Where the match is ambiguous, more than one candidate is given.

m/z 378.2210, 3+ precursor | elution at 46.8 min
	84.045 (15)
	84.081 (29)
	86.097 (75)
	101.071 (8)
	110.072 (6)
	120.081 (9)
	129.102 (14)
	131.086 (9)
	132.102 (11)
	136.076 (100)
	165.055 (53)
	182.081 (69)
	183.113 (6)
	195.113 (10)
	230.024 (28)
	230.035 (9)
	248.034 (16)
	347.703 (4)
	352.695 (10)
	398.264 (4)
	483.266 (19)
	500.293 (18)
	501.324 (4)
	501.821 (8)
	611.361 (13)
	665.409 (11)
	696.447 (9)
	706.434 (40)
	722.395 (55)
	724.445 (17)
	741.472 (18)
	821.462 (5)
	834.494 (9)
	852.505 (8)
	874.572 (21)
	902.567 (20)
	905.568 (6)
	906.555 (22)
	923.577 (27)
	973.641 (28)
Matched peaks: y1 +Y 182.081 | b4 483.266 | b5 +K 611.361 | b6 +I 724.445 | b7 +Q 852.505 | b6-H2O 706.434 | b7-H2O 834.494 | a1 101.071 | a6 696.447 | Imm-Q-NH3 84.045 | Imm-K-NH3 84.081 | Imm-L/I 86.097 | Imm-Y 136.076
Ranking:
- QRTPKIQVY (prob. 99%)
Chemical formula: C51H85N15O14
Calculated monoisotopic mass: 1131.6400 Da
Backbone bonds with an ion: 5 of 8
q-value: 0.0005
Source protein: Beta-2-microglobulin (B2M, P61769)
Location: 22-30

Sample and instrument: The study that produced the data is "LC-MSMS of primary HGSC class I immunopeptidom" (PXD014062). Origin (species): Homo sapiens. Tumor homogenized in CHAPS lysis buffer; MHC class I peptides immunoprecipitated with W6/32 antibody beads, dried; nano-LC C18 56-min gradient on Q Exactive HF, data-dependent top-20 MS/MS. Protease treatment was omitted before the peptides were measured. The instrument used was Q Exactive HF.